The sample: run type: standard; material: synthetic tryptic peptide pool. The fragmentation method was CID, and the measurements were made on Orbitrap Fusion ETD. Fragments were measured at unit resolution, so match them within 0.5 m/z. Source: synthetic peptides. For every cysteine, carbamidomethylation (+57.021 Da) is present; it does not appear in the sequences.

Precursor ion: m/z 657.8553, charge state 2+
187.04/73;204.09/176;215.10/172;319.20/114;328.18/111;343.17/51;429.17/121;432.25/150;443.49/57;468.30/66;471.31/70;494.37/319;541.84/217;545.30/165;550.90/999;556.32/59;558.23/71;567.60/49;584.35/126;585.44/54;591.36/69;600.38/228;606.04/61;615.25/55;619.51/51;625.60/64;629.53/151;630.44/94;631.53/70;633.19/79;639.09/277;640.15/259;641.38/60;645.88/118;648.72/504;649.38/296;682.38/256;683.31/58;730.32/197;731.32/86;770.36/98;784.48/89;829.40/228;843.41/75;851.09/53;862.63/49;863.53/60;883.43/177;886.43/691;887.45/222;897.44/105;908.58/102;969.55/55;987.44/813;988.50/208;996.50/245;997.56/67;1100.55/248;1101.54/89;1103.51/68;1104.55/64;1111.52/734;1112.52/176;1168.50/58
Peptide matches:
* DVLTGFHLLDGK 0.99
Modified residues: none | Calculated monoisotopic mass: 1313.6980 Da | Precursor error: -1.4 ppm | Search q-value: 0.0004 | Precursor neutral mass: 1313.696 Da | Specificity: one end was not made by the enzyme
Annotation:
204.09 → y2
215.10 → b2
319.20 → y3
328.18 → b3
429.17 → b4
432.25 → y4
468.30 → b5-H2O
494.37 → y9^2
541.84 → y10-H2O^2
545.30 → y5
550.90 → y10^2
591.36 → y11-H2O^2
600.38 → y11^2
615.25 → b6-H2O
633.19 → b6
648.72 → precursor-H2O^2
682.38 → y6
683.31 → y6 13C
770.36 → b7
829.40 → y7
883.43 → b8
886.43 → y8
887.45 → y8 13C
969.55 → y9-H2O
987.44 → y9
988.50 → y9 13C
996.50 → b9
997.56 → b9 13C
1100.55 → y10
1101.54 → y10 13C
1111.52 → b10
1112.52 → b10 13C
1168.50 → b11